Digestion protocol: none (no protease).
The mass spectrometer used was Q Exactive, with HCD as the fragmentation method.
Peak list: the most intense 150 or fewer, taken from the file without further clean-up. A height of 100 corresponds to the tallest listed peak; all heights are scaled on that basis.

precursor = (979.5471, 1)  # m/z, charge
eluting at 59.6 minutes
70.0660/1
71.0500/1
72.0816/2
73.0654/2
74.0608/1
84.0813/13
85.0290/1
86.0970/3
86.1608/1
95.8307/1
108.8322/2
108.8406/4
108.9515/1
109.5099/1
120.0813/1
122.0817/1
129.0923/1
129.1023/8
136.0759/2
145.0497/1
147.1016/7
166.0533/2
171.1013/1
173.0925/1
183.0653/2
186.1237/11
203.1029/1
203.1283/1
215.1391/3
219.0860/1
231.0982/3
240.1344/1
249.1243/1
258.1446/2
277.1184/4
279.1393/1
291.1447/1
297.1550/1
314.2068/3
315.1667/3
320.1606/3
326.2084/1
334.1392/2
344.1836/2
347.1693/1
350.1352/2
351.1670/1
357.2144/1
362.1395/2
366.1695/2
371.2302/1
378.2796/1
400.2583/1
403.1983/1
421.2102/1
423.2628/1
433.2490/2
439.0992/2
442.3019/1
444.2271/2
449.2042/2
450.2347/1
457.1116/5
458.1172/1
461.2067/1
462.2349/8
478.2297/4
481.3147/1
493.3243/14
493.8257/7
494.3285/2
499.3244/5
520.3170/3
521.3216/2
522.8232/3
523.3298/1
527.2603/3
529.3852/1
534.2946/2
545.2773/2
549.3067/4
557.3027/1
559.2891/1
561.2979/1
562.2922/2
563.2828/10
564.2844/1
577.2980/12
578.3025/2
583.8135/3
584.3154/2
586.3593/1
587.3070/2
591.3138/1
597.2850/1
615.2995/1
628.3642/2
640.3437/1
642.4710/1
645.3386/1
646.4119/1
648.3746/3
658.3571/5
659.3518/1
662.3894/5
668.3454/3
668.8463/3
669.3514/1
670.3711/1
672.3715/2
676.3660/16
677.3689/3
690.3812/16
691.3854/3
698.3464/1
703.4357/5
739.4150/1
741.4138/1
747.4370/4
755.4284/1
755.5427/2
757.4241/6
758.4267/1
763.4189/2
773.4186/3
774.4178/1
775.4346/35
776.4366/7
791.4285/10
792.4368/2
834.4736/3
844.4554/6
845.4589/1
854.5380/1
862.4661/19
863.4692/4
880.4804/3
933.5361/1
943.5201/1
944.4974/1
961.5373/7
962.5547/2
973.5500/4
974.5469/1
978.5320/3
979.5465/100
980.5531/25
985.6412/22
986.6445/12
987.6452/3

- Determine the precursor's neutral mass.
  978.540 Da, calculated as (m/z − 1.00728) × 1.

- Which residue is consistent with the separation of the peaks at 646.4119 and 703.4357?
  The two peaks differ by 57.0238; this matches glycine (G), residue mass 57.0215.

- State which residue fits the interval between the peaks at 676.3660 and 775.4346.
  Subtraction gives 99.0686, which matches the residue mass of valine (V) (99.0684).

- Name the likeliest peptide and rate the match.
  * FEGKTLVSV, probability 99%

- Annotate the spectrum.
  979.5465 p
775.4346 b7
980.5531 p 13C
862.4661 b8
676.3660 b6
84.0813 Imm-K-NH3
563.2828 b5
462.2349 b4
961.5373 p-H2O
776.4366 b7 13C
757.4241 b7-H2O
844.4554 b8-H2O
658.3571 b6-H2O
703.4357 y7
863.4692 b8 13C
747.4370 a7
277.1184 b2
677.3689 b6 13C
86.0970 Imm-L/I
314.2068 int. TLV
834.4736 a8
648.3746 a6
315.1667 int. EGK
72.0816 Imm-V
334.1392 b3
545.2773 b5-H2O
444.2271 b4-H2O
646.4119 y6
758.4267 b7-H2O 13C
442.3019 int. KTLV
845.4589 b8-H2O 13C
564.2844 b5 13C
400.2583 int. GKTL
120.0813 Imm-F
249.1243 a2
297.1550 int. EGK-H2O
74.0608 Imm-T

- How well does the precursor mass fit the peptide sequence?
  theoretical_mz=979.5459; error=+1.3 ppm.

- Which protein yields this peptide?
  Putative heat shock protein HSP 90-alpha A4 (HSP90AA4P, Q58FG1), residues 244 to 252 (not unique: other genes encoding it, 1).

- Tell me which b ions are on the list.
  b2, b3, b4, b5, b6, b7 and b8.